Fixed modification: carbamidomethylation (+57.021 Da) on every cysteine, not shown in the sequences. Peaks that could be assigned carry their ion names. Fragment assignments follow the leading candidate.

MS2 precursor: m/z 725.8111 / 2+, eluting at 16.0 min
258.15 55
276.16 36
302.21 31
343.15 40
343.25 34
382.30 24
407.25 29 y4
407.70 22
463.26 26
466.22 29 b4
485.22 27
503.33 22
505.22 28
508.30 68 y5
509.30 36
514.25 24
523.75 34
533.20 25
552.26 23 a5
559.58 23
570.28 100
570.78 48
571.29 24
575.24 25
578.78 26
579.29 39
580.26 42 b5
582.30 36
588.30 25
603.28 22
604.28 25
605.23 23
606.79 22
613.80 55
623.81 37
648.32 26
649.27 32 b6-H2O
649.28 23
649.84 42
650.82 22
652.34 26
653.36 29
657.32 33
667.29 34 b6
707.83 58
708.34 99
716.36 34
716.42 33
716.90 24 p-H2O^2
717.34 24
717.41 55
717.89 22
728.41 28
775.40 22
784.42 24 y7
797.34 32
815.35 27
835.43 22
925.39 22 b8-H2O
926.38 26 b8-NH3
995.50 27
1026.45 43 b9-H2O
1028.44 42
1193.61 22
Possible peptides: {"NFM[+15.9949]GNSFETISST": "70%"}
Precursor neutral mass: 1449.608 Da

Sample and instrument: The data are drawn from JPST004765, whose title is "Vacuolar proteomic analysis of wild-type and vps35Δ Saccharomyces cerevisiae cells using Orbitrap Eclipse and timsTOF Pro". The sample comes from Saccharomyces cerevisiae. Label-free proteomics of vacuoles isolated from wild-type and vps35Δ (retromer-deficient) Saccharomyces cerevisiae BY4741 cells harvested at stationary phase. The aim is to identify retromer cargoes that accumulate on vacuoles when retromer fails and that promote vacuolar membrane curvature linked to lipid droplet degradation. Recorded for this sample: strain: BY4741; material: isolated vacuoles; genotype: wild type; time: stationary phase. Proteins were proteolysed with trypsin. Low-resolution MS/MS; allow 0.5 m/z on fragment masses.